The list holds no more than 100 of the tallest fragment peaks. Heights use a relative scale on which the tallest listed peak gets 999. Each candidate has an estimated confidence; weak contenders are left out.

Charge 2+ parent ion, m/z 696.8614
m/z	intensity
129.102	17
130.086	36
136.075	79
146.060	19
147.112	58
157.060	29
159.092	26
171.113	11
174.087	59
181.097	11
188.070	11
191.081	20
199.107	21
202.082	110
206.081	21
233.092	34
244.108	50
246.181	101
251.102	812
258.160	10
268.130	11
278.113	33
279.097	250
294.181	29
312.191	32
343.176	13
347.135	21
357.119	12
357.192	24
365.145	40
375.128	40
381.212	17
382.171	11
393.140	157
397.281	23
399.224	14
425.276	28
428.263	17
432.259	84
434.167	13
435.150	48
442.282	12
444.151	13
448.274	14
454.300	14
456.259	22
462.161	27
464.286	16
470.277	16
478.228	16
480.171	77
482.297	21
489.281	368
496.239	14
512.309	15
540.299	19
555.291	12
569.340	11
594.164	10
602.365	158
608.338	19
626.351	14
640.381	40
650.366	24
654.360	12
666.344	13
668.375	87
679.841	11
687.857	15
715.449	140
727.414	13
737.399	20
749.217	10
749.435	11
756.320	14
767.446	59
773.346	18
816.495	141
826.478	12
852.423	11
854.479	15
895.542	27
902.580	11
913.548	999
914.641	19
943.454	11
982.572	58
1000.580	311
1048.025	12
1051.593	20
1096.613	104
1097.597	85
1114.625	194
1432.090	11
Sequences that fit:
#1 DYNSPTLIGWVK (secure)
PTMs: none
Explained intensity: 86%
Order not shown by the fragments: D1-Y2
Peaks accounted for: 129.10 is y1-18; 130.09 is y1-17; 136.08 is Imm-Y; 147.11 is y1; 159.09 is Imm-W; 171.11 is IG internal; 174.09 is NS-28 internal; 181.10 is PT-18 internal; 199.11 is PT internal; 202.08 is NS internal; 244.11 is GW internal; 246.18 is y2; 251.10 is a2; 278.11 is YN internal; 279.10 is b2; 294.18 is PTL-18 internal; 312.19 is PTL internal; 343.18 is GWV internal; 357.19 is IGW internal; 365.15 is a3; 375.13 is b3-18; 393.14 is b3; 399.22 is SPTL internal; 425.28 is PTLI internal; 432.26 is y3; 448.27 is y8-18^2+; 456.26 is IGWV internal; 462.16 is b4-18; 470.28 is LIGW internal; 480.17 is b4; 482.30 is PTLIG internal; 489.28 is y4; 602.37 is y5; 668.38 is PTLIGW internal; 687.86 is p-18^2+; 715.45 is y6; 773.35 is b7-18; 816.50 is y7; 895.54 is y8-18; 913.55 is y8; 943.45 is b9-18; 982.57 is y9-18; 1000.58 is y9; 1096.61 is y10-18; 1097.60 is y10-17; 1114.63 is y10

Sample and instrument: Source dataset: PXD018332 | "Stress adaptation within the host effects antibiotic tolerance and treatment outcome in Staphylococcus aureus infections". Sample: Staphylococcus aureus. Experimental condition: extract: insoluble protein fraction, trypsin digest. The sample was digested using trypsin. The data come from Q Exactive.